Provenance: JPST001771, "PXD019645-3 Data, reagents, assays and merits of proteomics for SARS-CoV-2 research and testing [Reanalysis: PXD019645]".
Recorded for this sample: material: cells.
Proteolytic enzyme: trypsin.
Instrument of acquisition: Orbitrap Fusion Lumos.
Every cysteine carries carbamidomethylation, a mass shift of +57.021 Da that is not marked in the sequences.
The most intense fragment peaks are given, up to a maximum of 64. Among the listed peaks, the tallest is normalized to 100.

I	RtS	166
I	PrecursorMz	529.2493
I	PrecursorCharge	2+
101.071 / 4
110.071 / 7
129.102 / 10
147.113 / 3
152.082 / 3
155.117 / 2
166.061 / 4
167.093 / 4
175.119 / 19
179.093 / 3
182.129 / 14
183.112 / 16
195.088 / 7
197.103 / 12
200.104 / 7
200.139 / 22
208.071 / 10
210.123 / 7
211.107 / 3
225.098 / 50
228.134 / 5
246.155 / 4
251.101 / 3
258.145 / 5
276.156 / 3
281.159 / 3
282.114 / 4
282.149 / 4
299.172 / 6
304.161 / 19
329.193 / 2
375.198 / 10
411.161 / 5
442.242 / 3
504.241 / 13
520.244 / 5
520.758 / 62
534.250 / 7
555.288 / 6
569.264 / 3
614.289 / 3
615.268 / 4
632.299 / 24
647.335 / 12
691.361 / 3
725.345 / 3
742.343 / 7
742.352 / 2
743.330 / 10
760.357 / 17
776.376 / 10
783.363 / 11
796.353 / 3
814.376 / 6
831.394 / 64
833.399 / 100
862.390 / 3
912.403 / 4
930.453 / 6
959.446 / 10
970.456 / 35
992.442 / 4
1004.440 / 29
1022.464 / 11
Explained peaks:
110.071	immonium H
175.119	y1
197.103	a2
225.098	b2
304.161	y2
411.161	b4
520.244	p-H2O 2+
534.250	y4
647.335	y5
776.376	y6
833.399	y7
970.456	y8
Putative IDs:
* SHGEITEER, low
* SHGELTEER, low